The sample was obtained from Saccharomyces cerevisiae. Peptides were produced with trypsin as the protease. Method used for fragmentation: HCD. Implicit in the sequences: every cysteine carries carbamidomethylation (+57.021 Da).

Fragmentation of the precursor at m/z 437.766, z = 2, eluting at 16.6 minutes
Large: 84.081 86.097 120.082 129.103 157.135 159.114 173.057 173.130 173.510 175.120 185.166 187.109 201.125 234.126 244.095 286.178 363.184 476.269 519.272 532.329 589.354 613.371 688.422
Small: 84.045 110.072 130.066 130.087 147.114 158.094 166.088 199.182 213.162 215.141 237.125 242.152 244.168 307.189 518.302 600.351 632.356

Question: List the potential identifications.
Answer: SVVIIGMR, 99%

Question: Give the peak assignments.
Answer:
- immonium L/I, 86.097
- a2, 159.114
- y6, 688.422
- y4, 476.269
- y5, 589.354
- b2, 187.109
- y1, 175.120
- int VI-CO, 185.166
- b3, 286.178
- y3, 363.184
- int VI, 213.162
- y1-NH3, 158.094